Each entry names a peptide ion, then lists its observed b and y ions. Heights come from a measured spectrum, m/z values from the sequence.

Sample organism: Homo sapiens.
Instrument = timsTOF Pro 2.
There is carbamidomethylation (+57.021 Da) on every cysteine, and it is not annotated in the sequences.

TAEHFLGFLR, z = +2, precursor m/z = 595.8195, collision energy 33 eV
<pre>
492.293   5210 y4
605.377   7710 y5
752.445   10000 y6
889.504   9443 y7
903.436   7568 b8
1018.547   6665 y8
</pre>

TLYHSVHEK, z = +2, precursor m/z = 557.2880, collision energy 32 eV
<pre>
215.139   3816 b2
378.202   4629 b3
413.214   9409 y3
512.283   2333 y4
515.261   4851 b4
599.315   6294 y5
602.293   3037 b5
701.362   3889 b6
736.374   10000 y6
838.421   3333 b7
899.437   5630 y7
967.463   2148 b8
1012.521   4888 y8
</pre>

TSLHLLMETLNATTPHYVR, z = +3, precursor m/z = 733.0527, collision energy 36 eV
<pre>
386.709   9731 y6^2
437.233   6016 y7^2
437.251   10000 y3
439.230   7500 b4
529.773   5947 y9^2
552.314   8921 b5
574.310   6689 y4
586.315   9795 y10^2
671.362   6284 y5
772.410   5674 y6
925.481   1824 b8
944.495   4866 y8
948.493   9121 y16^2
1058.538   6484 y9
</pre>

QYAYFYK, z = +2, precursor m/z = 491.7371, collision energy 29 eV
<pre>
310.176   9790 y2
457.245   10000 y3
620.308   5176 y4
691.345   5386 y5
854.408   4197 y6
</pre>

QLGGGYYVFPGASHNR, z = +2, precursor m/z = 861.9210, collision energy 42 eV
<pre>
413.214   7349 b5
513.253   5220 y4
576.278   3174 b6
738.364   7871 y7
739.341   10000 b7
838.409   3347 b8
885.433   5259 y8
984.501   3000 y9
985.478   1044 b9
1147.564   2695 y10
1210.589   2783 b12
1310.628   2610 y11
1424.671   3870 y13
1481.692   2435 y14
</pre>

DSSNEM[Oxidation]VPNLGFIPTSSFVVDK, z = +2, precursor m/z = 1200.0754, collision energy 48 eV
<pre>
361.208   10000 y3
460.277   4041 y4
533.184   9932 b5
680.219   3494 b6
694.377   4453 y6
779.288   6162 b7
781.409   8354 y7
979.509   8013 y9
990.383   4727 b9
1092.594   8975 y10
1103.467   6162 b10
1160.489   4246 b11
1239.662   1781 y11
1296.683   7603 y12
1307.557   3630 b12
1409.767   7397 y13
1420.641   5889 b13
1620.863   6230 y15
</pre>

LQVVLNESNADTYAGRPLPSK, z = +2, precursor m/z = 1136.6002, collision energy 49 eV
<pre>
553.371   7866 b5
754.457   9609 y7
796.456   7280 b7
825.494   10000 y8
988.557   5825 y9
1183.595   4951 b11
1204.632   2330 y11
1284.643   6797 b12
</pre>

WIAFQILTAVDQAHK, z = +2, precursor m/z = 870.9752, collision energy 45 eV
<pre>
355.209   4199 y3
518.276   8135 b4
646.335   6934 b5
759.419   7402 b6
768.400   10000 y7
869.448   9668 y8
872.503   667 b7
982.532   6064 y9
1223.674   4133 y11
1370.743   7065 y12
1441.780   2866 y13
</pre>

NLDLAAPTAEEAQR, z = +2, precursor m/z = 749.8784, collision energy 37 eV
<pre>
228.134   5278 b2
343.161   4221 b3
374.215   3718 y3
456.245   4724 b4
503.257   6733 y4
527.282   9800 b5
598.320   3618 b6
632.300   5024 y5
695.372   7339 b7
703.337   6079 y6
804.385   2161 y7
901.437   10000 y8
972.474   4724 y9
1043.512   3367 y10
1156.596   7539 y11
1271.623   4121 y12
</pre>

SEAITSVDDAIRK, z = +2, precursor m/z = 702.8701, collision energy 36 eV
<pre>
288.119   4131 b3
303.214   7119 y2
401.203   5327 b4
416.298   10000 y3
487.335   6685 y4
688.351   4619 b7
717.389   4673 y6
816.457   6357 y7
903.489   4512 y8
1004.537   5273 y9
1117.621   5596 y10
1188.658   5161 y11
</pre>